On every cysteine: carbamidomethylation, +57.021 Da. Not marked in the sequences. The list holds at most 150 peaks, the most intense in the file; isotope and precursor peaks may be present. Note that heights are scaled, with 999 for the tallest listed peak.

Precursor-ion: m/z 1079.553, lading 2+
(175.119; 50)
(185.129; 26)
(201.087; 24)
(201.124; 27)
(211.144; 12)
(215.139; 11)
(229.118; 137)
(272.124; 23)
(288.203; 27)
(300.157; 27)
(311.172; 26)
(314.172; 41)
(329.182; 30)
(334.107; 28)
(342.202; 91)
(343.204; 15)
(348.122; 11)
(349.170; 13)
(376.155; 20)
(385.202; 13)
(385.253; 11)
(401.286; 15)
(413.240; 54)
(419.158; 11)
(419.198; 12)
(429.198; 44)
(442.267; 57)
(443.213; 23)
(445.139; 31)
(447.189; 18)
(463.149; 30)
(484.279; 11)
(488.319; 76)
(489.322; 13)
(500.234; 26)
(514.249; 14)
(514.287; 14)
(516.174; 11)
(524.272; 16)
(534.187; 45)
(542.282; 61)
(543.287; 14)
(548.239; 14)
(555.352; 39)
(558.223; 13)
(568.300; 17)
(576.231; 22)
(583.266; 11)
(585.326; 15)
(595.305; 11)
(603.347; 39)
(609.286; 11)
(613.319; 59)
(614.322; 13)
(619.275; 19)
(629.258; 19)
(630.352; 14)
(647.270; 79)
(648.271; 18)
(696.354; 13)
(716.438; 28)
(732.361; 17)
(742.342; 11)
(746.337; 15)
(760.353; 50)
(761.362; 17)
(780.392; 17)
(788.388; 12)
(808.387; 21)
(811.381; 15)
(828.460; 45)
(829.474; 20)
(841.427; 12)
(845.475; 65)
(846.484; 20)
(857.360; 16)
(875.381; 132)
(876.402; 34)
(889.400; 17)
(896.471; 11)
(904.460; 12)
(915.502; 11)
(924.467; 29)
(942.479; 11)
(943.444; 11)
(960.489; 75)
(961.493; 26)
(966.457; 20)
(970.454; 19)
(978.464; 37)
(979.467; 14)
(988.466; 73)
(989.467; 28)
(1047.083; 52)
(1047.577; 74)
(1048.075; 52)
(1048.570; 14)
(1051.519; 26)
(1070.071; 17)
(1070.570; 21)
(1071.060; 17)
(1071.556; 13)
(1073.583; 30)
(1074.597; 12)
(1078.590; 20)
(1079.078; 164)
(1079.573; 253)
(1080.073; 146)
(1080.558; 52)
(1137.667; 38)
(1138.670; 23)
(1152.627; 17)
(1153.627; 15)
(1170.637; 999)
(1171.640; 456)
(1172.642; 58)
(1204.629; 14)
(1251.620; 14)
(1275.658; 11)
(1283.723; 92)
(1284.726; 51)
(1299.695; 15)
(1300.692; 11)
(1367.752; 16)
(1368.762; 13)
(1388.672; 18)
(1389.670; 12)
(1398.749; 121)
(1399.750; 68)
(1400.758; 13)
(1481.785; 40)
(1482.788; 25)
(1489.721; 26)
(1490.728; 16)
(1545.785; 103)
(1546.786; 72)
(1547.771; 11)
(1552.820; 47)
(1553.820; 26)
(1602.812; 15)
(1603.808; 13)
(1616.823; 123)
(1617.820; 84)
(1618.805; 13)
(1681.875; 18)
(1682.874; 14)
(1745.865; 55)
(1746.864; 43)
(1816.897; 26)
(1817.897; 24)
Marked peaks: [(175.119, "y1"), (288.203, "y2"), (401.286, "y3"), (488.319, "y4"), (603.347, "y5"), (845.475, "y7"), (1073.583, "y9"), (1170.637, "y10"), (1283.723, "y11"), (1398.749, "y12"), (1545.785, "y13"), (1616.823, "y14"), (1745.865, "y15"), (1816.897, "y16"), (229.118, "b2"), (342.202, "b3"), (413.240, "b4"), (542.282, "b5"), (613.319, "b6"), (760.353, "b7"), (875.381, "b8"), (988.466, "b9"), (1152.627, "y10-H2O"), (1481.785, "y13-CH4SO"), (1552.820, "y14-CH4SO"), (1681.875, "y15-CH4SO"), (524.272, "b5-H2O"), (595.305, "b6-H2O"), (696.354, "b7-CH4SO"), (742.342, "b7-H2O"), (811.381, "b8-CH4SO"), (924.467, "b9-CH4SO"), (970.454, "b9-H2O"), (201.124, "a2"), (514.287, "a5"), (585.326, "a6"), (732.361, "a7"), (185.129, "internal IA"), (201.087, "internal AE"), (211.144, "internal IP"), (272.124, "internal AEA"), (314.172, "internal EIA"), (334.107, "internal AM[Oxidation]D"), (348.122, "internal EAM[Oxidation]"), (376.155, "internal M[Oxidation]DI"), (419.158, "internal AEAM[Oxidation]"), (443.213, "internal EIAE"), (447.189, "internal AM[Oxidation]DI"), (463.149, "internal EAM[Oxidation]D"), (568.300, "internal PLDEL"), (343.204, "b3 M+1"), (489.322, "y4 M+1"), (543.287, "b5 M+1"), (614.322, "b6 M+1"), (761.362, "b7 M+1"), (846.484, "y7 M+1"), (989.467, "b9 M+1"), (1153.627, "y10-H2O M+1"), (1171.640, "y10 M+1"), (1172.642, "y10 M+2"), (1284.726, "y11 M+1"), (1399.750, "y12 M+1"), (1400.758, "y12 M+2"), (1482.788, "y13-CH4SO M+1"), (1546.786, "y13 M+1"), (1553.820, "y14-CH4SO M+1"), (1617.820, "y14 M+1"), (1682.874, "y15-CH4SO M+1"), (1746.864, "y15 M+1"), (1817.897, "y16 M+1")]
ID: VEIAEAM[Oxidation]DIPLDELDSLLR
Probability correct: 0.99
Share of listed intensity explained: 64%
Cleavages seen: 15 of 18
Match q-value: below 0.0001
Neutral mass: 2157.091 Da

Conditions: The sample was digested using trypsin. Instrument and fragmentation method: Q Exactive, HCD.